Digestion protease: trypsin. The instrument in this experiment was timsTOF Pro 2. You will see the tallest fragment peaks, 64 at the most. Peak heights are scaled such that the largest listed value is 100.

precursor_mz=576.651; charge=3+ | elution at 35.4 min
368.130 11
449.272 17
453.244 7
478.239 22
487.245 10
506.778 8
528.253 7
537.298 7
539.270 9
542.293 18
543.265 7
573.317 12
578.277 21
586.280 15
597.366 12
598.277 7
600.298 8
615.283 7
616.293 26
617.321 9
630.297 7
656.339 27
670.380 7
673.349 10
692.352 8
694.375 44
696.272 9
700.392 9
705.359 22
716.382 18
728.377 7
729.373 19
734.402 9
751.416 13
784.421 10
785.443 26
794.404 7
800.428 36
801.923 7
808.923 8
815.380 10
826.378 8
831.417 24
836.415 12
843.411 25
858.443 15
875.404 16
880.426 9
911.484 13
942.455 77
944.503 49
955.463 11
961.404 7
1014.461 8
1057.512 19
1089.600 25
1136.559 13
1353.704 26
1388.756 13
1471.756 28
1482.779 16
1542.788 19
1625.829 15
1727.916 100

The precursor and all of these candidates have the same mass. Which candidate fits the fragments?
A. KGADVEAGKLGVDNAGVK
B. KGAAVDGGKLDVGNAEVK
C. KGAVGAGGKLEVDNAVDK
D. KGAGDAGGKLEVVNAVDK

(B)

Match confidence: very likely
What each peak is:
506.778  b11^2
542.293  b6
600.298  y6-NH3
617.321  y6
656.339  b8
692.352  y14-NH3^2
716.382  y7
784.421  b9
800.428  y17^2
831.417  y8
944.503  y9
1353.704  b15
1471.756  y15
1482.779  b16
1542.788  y16
1727.916  precursor